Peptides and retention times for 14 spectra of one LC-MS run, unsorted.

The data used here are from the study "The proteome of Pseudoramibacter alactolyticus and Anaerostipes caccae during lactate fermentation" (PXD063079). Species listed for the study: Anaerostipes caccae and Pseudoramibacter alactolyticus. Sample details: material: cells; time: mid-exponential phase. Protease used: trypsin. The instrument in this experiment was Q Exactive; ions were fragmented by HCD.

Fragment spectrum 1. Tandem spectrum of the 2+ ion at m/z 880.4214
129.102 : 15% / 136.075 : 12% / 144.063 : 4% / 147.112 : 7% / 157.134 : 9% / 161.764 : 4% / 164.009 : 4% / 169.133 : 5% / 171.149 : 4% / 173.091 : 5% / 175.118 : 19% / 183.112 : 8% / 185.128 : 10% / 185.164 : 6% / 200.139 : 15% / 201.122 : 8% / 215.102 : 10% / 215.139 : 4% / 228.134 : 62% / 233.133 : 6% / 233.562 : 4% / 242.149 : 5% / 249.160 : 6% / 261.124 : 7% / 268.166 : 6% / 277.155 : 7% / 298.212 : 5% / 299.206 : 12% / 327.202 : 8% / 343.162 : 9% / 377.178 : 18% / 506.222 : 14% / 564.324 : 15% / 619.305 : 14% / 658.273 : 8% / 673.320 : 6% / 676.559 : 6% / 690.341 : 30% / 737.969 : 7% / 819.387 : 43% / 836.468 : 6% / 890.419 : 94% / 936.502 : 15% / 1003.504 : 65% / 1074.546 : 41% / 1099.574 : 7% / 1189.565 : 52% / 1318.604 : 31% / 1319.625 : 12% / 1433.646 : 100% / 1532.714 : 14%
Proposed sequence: GGLVDEDALAEALESDR
Probability: 99%
Fragment annotation:
  157.13 internal-AL-CO
  175.12 y1+
  185.13 internal-AL
  200.14 a3+
  215.10 internal-VD
  228.13 b3+
  299.21 a4+
  327.20 b4+
  377.18 y3+
  506.22 y4+
  619.31 y5+
  673.32 y6-NH3+
  690.34 y6+
  819.39 y7+
  890.42 y8+
  1003.50 y9+
  1074.55 y10+
  1189.57 y11+
  1318.60 y12+
  1433.65 y13+
  1532.71 y14+
Retention time: 49.4 min

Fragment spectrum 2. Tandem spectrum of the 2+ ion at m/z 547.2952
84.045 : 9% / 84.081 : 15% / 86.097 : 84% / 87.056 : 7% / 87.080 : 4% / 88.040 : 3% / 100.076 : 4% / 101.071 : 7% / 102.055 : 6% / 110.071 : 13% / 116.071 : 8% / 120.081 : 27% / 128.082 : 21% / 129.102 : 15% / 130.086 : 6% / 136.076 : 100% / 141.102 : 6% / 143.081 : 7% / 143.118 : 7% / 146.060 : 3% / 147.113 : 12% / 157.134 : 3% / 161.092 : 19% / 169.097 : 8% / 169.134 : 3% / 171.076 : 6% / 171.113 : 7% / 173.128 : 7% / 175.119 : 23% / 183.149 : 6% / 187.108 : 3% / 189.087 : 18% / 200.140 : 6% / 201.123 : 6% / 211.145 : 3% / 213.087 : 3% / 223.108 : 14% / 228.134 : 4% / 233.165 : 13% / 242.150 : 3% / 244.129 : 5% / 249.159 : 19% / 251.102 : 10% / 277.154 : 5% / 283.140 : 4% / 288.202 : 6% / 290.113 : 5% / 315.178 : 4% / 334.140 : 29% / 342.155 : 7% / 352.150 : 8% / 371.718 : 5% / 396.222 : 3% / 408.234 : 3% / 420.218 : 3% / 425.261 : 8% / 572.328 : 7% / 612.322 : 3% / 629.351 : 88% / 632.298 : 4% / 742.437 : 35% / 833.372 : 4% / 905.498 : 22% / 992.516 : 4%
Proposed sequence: TSYIGFHIR
Probability: 99%
Fragment annotation:
  86.10 imm. L/I
  110.07 imm. H
  120.08 imm. F
  136.08 imm. Y
  143.12 internal-IG-CO
  161.09 a2+
  171.08 b2-H2O+
  171.11 internal-IG
  175.12 y1+
  189.09 b2+
  223.11 internal-SY-CO
  249.16 internal-YI-CO
  251.10 internal-SY
  277.15 internal-YI
  288.20 y2+
  315.18 y5++
  334.14 b3-H2O+
  342.16 internal-GFH
  352.15 b3+
  371.72 y6++
  408.23 y3-NH3+
  425.26 y3+
  572.33 y4+
  612.32 y5-NH3+
  629.35 y5+
  742.44 y6+
  905.50 y7+
  992.52 y8+
Retention time: 26.7 min

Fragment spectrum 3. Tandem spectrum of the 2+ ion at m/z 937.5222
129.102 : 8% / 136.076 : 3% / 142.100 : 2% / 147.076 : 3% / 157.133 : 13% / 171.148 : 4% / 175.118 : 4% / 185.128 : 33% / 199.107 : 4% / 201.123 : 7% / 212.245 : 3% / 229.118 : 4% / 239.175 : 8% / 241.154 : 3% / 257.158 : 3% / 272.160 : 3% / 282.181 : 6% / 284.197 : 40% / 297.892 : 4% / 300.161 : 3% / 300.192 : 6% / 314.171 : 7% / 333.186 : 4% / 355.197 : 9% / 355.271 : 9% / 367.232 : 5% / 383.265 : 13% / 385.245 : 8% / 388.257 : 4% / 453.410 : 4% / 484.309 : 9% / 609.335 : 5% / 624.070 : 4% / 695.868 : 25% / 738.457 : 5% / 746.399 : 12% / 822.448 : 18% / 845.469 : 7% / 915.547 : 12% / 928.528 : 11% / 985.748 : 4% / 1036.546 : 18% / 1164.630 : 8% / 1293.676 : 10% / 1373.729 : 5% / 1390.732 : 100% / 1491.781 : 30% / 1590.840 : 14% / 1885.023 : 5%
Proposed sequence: ALVVTPEKVDNVYLSAR
Probability: 99%
Fragment annotation:
  136.08 imm. Y
  157.13 a2+
  175.12 y1+
  185.13 b2+
  199.11 internal-TP
  201.12 internal-VT
  272.16 internal-LSA
  282.18 internal-VVT-H2O
  284.20 b3+
  300.19 internal-VVT
  333.19 y3+
  355.20 internal-PEK
  355.27 a4+
  383.27 b4+
  484.31 b5+
  609.34 y5+
  695.87 y12++
  746.40 y13++
  822.45 y7+
  845.47 y15++
  928.53 prec-H2O++
  1036.55 y9+
  1164.63 y10+
  1293.68 y11+
  1390.73 y12+
  1491.78 y13+
  1590.84 y14+
Retention time: 36.7 min

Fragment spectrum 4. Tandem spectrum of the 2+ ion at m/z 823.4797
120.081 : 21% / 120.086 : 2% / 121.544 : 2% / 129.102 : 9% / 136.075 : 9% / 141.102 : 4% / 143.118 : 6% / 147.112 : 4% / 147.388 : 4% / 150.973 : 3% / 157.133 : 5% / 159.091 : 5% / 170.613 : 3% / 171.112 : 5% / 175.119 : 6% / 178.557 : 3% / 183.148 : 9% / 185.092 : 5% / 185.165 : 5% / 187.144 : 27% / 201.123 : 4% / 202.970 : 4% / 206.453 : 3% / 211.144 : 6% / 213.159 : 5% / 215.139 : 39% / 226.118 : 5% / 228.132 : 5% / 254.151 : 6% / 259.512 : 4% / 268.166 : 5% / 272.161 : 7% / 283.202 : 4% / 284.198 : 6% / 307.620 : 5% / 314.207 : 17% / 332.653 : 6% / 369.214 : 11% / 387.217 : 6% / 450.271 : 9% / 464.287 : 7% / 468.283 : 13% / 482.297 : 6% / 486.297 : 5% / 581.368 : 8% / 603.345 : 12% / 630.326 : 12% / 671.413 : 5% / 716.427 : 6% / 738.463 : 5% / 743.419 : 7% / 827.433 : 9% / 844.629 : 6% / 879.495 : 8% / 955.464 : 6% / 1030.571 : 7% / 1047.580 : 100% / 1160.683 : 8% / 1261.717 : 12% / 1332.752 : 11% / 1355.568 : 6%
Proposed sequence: TLVATLPAYLNALTGK
Probability: 99%
Fragment annotation:
  129.10 y1-H2O+
  136.08 imm. Y
  143.12 internal-VA-CO
  147.11 y1+
  171.11 internal-VA
  183.15 internal-LP-CO
  185.17 internal-LV-CO
  187.14 a2+
  211.14 internal-LP
  213.16 internal-LV
  215.14 b2+
  228.13 internal-LN
  254.15 internal-VAT-H2O
  272.16 internal-VAT
  284.20 internal-LVA
  314.21 b3+
  468.28 b5-H2O+
  486.30 b5+
  581.37 b6-H2O+
  603.35 y6+
  630.33 internal-PAYLNA
  716.43 y7+
  879.50 y8+
  1030.57 y10-NH3+
  1047.58 y10+
  1160.68 y11+
  1261.72 y12+
  1332.75 y13+
Retention time: 61.0 min

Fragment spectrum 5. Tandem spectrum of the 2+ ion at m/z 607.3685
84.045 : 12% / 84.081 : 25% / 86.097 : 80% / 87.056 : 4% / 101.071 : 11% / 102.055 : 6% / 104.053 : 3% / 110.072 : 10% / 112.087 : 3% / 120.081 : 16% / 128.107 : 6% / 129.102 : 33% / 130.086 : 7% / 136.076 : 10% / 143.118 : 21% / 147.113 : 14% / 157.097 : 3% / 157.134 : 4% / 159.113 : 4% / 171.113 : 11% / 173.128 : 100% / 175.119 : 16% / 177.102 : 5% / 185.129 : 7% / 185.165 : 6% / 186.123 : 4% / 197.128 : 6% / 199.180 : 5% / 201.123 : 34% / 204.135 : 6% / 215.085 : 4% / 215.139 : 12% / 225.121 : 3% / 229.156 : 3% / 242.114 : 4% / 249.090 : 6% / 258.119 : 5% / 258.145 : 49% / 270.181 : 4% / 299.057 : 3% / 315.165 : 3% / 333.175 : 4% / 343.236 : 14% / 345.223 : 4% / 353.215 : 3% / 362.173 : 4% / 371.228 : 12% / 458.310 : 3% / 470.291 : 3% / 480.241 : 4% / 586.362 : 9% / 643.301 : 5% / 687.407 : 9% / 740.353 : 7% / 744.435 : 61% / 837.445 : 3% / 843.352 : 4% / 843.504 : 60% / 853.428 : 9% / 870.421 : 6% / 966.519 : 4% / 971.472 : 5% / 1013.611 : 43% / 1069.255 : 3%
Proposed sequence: TVGIVGTGAIGLR
Probability: 99%
Fragment annotation:
  86.10 imm. L/I
  112.09 imm. R-NH3
  129.10 internal-VG-CO
  143.12 internal-GI-CO
  157.10 internal-VG
  157.13 internal-AI-CO
  171.11 internal-GI
  173.13 a2+
  175.12 y1+
  185.13 internal-AI
  201.12 b2+
  258.15 b3+
  270.18 internal-VGI
  315.17 internal-VGTG
  343.24 a4+
  345.22 y3+
  353.22 b4-H2O+
  371.23 b4+
  458.31 y4+
  470.29 b5+
  586.36 y6+
  687.41 y7+
  744.44 y8+
  843.50 y9+
  1013.61 y11+
Retention time: 35.6 min

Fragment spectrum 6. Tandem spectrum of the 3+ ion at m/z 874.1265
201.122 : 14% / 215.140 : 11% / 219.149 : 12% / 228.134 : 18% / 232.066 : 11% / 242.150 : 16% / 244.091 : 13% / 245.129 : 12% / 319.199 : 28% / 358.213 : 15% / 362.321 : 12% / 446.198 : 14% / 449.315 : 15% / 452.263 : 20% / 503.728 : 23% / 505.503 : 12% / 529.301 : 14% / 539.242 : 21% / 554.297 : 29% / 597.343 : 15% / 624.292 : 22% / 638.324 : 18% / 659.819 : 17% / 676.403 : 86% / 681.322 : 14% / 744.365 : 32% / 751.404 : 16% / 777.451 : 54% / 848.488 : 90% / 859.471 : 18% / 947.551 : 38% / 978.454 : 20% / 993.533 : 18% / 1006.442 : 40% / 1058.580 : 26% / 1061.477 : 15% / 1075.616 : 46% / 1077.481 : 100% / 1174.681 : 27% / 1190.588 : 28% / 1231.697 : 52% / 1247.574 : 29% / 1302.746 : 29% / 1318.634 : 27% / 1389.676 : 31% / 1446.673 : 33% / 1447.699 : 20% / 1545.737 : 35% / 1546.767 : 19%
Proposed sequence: SRSDLNAMMALGAAGVQVATPFIATK
Probability: 99%
Fragment annotation:
  228.13 internal-LN
  242.15 internal-ALG
  245.13 internal-PF
  319.20 y3+
  358.21 internal-PFI
  446.20 b4+
  503.73 b9++
  529.30 y10-H2O++
  539.24 b10++
  624.29 b12++
  659.82 b13++
  676.40 y6+
  744.37 b7+
  777.45 y7+
  848.49 y8+
  947.55 y9+
  978.45 a9+
  1006.44 b9+
  1058.58 y10-NH3+
  1075.62 y10+
  1077.48 b10+
  1174.68 y11+
  1190.59 b11+
  1231.70 y12+
  1247.57 b12+
  1302.75 y13+
  1318.63 b13+
  1389.68 b14+
  1446.67 b15+
  1545.74 b16+
Retention time: 61.9 min

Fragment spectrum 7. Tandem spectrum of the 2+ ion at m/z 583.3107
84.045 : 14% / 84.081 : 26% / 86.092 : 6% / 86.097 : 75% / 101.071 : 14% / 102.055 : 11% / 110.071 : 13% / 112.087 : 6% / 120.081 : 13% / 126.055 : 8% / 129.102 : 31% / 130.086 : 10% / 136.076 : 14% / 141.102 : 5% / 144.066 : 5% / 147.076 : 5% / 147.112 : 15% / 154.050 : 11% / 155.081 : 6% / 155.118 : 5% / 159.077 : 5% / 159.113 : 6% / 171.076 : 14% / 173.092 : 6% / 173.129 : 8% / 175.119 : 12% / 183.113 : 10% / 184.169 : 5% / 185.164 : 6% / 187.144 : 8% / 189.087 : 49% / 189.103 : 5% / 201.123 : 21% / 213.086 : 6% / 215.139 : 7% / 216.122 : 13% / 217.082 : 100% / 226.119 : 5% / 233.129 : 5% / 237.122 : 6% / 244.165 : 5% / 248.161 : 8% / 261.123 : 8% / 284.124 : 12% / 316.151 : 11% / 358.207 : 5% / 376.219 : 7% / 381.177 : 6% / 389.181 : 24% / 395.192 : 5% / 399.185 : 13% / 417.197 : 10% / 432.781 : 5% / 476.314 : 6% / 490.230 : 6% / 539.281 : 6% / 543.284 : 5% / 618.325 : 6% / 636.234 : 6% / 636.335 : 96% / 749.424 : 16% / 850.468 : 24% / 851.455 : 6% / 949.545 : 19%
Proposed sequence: SEVTLPYQTK
Probability: 99%
Fragment annotation:
  84.05 imm. E-H2O
  84.08 imm. K-NH3
  86.10 imm. L/I
  101.07 imm. Q
  102.06 imm. E
  129.10 y1-H2O+
  130.09 y1-NH3+
  136.08 imm. Y
  147.11 y1+
  173.13 internal-VT-CO
  183.11 internal-VT-H2O
  187.14 internal-TL-CO
  189.09 a2+
  201.12 internal-VT
  215.14 internal-TL
  217.08 b2+
  233.13 internal-PY-CO
  248.16 y2+
  261.12 internal-PY
  316.15 b3+
  358.21 y3-H2O+
  376.22 y3+
  389.18 internal-PYQ
  399.19 b4-H2O+
  417.20 b4+
  490.23 internal-PYQT
  539.28 y4+
  618.33 y5-H2O+
  636.34 y5+
  749.42 y6+
  850.47 y7+
  949.55 y8+
Retention time: 22.9 min

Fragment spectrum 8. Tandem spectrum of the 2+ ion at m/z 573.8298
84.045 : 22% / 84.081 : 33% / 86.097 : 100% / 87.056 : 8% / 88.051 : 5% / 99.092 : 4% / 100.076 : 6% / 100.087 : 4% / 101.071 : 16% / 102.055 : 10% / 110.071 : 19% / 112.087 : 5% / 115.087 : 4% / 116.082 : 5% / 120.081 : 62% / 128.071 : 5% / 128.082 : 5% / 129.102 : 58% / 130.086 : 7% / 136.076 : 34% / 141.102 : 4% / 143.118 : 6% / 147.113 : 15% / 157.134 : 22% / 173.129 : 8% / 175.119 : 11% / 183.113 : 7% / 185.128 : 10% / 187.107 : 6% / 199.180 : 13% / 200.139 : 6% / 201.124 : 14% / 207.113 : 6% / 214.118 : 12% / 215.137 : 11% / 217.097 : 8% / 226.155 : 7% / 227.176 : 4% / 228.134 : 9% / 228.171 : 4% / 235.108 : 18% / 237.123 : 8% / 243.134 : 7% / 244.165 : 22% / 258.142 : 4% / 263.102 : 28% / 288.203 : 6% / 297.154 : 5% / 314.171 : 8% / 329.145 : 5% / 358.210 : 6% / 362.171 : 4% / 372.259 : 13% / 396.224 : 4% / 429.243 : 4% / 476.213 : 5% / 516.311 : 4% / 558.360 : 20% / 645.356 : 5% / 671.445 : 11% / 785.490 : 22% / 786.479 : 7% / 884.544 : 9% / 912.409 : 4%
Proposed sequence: FDVNLSVKPK
Probability: 99%
Fragment annotation:
  84.08 imm. K-NH3
  86.10 imm. L/I
  87.06 imm. N
  120.08 imm. F
  129.10 y1-H2O+
  130.09 y1-NH3+
  147.11 y1+
  173.13 internal-LS-CO
  183.11 internal-LS-H2O
  187.11 internal-SV
  200.14 internal-NL-CO
  201.12 internal-LS
  214.12 internal-VN
  226.16 y2-H2O+
  228.13 internal-NL
  228.17 internal-VK
  235.11 a2+
  244.17 y2+
  263.10 b2+
  329.15 internal-DVN
  362.17 b3+
  372.26 y3+
  476.21 b4+
  558.36 y5+
  671.45 y6+
  785.49 y7+
  884.54 y8+
Retention time: 24.7 min

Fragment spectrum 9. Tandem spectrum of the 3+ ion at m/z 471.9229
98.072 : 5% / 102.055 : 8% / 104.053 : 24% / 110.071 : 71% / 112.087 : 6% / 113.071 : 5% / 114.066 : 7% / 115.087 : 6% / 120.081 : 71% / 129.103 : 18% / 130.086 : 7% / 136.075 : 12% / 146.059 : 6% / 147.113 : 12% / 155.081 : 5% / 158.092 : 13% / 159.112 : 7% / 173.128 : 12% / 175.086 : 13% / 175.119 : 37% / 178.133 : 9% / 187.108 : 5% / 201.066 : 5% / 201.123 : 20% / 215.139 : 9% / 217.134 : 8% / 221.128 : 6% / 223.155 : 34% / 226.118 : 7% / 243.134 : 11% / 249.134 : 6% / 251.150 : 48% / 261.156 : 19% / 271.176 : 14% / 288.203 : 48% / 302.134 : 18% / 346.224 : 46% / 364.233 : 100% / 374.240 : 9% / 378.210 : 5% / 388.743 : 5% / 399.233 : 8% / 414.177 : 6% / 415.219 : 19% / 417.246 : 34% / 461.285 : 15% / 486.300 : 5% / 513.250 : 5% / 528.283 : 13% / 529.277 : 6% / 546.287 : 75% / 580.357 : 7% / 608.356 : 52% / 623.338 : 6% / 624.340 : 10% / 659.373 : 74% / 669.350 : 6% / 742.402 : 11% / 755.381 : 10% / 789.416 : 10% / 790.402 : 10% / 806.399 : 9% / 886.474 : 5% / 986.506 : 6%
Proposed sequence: HIIPFM(ox)LEELR
Probability: 99%
Fragment annotation:
  102.06 imm. E
  104.05 imm. M
  110.07 imm. H
  112.09 imm. R-NH3
  120.08 imm. F
  158.09 y1-NH3+
  175.12 y1+
  215.14 internal-LE-CO
  223.16 a2+
  243.13 internal-LE
  251.15 b2+
  271.18 y2-NH3+
  288.20 y2+
  346.22 b3-H2O+
  364.23 b3+
  399.23 y3-H2O+
  417.25 y3+
  461.29 b4+
  528.28 y4-H2O+
  546.29 y4+
  580.36 a5+
  608.36 b5+
  659.37 y5+
  755.38 b6+
  806.40 y6+
Retention time: 48.6 min

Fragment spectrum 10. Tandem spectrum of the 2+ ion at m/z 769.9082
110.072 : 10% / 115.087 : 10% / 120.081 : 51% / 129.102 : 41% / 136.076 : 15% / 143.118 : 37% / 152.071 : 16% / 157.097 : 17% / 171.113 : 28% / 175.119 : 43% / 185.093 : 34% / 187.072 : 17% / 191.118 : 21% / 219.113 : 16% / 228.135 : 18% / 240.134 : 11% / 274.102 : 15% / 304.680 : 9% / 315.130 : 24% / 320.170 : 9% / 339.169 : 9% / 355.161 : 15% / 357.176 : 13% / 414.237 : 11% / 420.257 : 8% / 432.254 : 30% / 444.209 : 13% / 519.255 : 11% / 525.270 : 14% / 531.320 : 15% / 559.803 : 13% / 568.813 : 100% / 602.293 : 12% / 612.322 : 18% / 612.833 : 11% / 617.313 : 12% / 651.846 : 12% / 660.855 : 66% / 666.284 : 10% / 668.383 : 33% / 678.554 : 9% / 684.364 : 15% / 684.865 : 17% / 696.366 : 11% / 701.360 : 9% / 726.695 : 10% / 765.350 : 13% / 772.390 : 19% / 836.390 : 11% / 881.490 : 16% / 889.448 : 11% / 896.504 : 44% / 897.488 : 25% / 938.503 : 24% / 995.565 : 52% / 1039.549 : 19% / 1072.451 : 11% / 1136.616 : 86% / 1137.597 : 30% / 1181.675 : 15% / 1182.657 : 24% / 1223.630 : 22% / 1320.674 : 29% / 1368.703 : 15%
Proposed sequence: FAPSPTGNVHVGSLR
Probability: 99%
Fragment annotation:
  110.07 imm. H
  120.08 imm. F
  129.10 internal-VG-CO
  157.10 internal-VG
  175.12 y1+
  185.09 internal-PS
  191.12 a2+
  219.11 b2+
  414.24 y4-H2O+
  432.25 y4+
  531.32 y5+
  559.80 y11-H2O++
  568.81 y11++
  612.32 y12++
  617.31 b13-H2O++
  651.85 y13-H2O++
  660.86 y13++
  668.38 y6+
  696.37 y14++
  881.49 y8+
  938.50 y9+
  1039.55 y10+
  1136.62 y11+
  1223.63 y12+
  1320.67 y13+
Apparently also in the isolation window: AVGESVVKPVAYYR/2 at m/z 769.42, with b2+ 171.11, b3+ 228.14, b4+ 357.18, b5+ 444.21, y8+ 995.57
Retention time: 23.6 min

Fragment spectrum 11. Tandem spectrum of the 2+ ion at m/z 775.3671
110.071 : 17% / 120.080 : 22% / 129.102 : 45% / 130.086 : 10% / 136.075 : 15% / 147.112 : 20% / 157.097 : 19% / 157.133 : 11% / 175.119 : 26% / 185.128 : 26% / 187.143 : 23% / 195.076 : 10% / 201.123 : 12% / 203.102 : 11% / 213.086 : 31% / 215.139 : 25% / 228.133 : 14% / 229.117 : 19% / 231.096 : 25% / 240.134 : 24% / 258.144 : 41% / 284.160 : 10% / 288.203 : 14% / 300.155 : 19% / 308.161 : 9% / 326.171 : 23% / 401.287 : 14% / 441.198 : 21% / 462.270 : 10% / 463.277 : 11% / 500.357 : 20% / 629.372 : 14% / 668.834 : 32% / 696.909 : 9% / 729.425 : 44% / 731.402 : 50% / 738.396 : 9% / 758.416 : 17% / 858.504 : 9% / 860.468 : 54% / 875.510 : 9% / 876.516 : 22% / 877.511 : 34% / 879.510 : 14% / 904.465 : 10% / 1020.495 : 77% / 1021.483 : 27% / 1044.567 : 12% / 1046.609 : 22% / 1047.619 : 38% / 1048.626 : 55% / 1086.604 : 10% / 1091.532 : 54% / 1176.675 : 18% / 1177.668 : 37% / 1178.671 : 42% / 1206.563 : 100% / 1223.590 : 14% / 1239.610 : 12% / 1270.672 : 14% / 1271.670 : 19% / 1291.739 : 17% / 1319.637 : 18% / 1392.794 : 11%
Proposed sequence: ETIDAC(cam)MNDVLLR
Probability: 90%
Fragment annotation:
  175.12 y1+
  203.10 a2+
  213.09 b2-H2O+
  231.10 b2+
  288.20 y2+
  300.16 internal-IDA
  326.17 b3-H2O+
  401.29 y3+
  441.20 b4-H2O+
  500.36 y4+
  729.43 y6+
  860.47 y7+
  1020.50 y8+
  1091.53 y9+
  1206.56 y10+
  1319.64 y11+
Retention time: 41.1 min

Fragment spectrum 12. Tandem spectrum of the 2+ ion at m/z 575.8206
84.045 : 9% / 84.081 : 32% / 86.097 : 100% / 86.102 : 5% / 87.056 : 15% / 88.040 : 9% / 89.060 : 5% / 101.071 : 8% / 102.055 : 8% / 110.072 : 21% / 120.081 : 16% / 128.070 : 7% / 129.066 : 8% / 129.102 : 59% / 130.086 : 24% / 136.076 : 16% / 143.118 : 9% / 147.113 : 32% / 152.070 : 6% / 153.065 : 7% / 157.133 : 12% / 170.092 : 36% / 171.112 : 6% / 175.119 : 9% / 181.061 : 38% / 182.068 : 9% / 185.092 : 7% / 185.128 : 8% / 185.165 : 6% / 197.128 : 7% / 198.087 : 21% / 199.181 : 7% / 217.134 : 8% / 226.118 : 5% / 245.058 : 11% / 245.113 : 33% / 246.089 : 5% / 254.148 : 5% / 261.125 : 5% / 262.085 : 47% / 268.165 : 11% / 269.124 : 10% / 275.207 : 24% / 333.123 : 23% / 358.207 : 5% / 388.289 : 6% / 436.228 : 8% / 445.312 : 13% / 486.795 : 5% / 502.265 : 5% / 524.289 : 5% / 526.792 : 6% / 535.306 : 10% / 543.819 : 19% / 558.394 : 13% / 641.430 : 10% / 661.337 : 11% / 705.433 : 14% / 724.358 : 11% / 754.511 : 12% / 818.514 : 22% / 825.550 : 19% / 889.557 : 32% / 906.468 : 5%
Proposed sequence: NM(ox)ALM(ox)LGIKK
Probability: 99%
Fragment annotation:
  84.08 imm. K-NH3
  86.10 imm. L/I
  87.06 a1+
  129.10 y1-H2O+
  130.09 y1-NH3+
  147.11 y1+
  198.09 b2-CH4SO+
  245.06 b2-NH3+
  262.09 b2+
  269.12 b3-CH4SO+
  275.21 y2+
  333.12 b3+
  388.29 y3+
  445.31 y4+
  543.82 prec-CH4SO++
  558.39 y5+
  641.43 y6-CH4SO+
  705.43 y6+
  818.51 y7+
  825.55 y8-CH4SO+
  889.56 y8+
Retention time: 29.0 min

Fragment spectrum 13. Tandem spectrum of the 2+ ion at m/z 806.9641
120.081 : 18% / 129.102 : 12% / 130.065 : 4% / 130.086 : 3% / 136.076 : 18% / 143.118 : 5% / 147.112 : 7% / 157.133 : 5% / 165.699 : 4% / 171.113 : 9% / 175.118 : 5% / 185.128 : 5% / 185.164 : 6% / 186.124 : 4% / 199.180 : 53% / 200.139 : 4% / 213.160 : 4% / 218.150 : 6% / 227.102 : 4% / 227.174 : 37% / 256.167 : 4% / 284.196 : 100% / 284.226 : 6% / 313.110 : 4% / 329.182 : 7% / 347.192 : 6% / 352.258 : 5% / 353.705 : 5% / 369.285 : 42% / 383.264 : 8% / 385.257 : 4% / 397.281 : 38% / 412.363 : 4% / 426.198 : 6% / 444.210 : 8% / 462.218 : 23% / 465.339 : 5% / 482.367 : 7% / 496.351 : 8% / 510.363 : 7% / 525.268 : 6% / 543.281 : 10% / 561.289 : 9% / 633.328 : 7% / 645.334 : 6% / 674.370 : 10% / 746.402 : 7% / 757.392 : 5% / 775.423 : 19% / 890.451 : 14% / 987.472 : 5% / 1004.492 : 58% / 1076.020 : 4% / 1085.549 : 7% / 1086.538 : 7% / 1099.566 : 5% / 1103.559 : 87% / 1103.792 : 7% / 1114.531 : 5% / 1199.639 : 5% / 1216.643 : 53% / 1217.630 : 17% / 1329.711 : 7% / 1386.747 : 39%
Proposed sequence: ILGLIVNDTLVDEAK
Probability: 99%
Fragment annotation:
  129.10 y1-H2O+
  130.09 y1-NH3+
  143.12 internal-LG-CO
  147.11 y1+
  171.11 internal-LG
  185.16 internal-IV-CO
  199.18 a2+
  200.14 y2-H2O+
  213.16 internal-IV
  218.15 y2+
  227.17 b2+
  284.20 b3+
  329.18 y3-H2O+
  347.19 y3+
  369.29 a4+
  383.26 internal-GLIV
  397.28 b4+
  444.21 y4-H2O+
  462.22 y4+
  482.37 a5+
  510.36 b5+
  543.28 y5-H2O+
  561.29 y5+
  674.37 y6+
  775.42 y7+
  890.45 y8+
  987.47 y9-NH3+
  1004.49 y9+
  1085.55 y10-H2O+
  1086.54 y10-NH3+
  1103.56 y10+
  1216.64 y11+
  1329.71 y12+
  1386.75 y13+
Retention time: 49.4 min

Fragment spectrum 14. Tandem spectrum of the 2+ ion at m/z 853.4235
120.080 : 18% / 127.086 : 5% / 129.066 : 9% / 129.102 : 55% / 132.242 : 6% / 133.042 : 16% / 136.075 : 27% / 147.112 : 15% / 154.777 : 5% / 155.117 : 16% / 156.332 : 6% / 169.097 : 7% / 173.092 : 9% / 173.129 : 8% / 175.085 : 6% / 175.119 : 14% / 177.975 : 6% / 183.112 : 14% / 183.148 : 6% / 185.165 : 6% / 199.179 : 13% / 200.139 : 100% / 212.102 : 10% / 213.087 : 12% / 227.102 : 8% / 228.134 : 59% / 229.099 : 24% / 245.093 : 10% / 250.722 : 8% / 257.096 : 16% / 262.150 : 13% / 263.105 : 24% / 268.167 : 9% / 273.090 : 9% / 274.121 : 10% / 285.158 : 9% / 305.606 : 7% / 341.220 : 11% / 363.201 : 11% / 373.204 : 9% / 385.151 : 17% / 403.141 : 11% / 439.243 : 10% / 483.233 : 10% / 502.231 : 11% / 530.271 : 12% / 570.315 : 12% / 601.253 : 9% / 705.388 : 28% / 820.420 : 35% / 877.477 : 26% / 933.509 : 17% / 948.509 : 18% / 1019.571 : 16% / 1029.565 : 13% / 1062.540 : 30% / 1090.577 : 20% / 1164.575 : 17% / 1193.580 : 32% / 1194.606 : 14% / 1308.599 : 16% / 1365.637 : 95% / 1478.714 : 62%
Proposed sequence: NIIGDMELDQTLTSR
Probability: 99%
Fragment annotation:
  175.12 y1+
  200.14 a2+
  228.13 b2+
  262.15 y2+
  341.22 b3+
  363.20 y3+
  705.39 y6+
  820.42 y7+
  933.51 y8+
  1062.54 y9+
  1193.58 y10+
  1308.60 y11+
  1365.64 y12+
  1478.71 y13+
Retention time: 44.9 min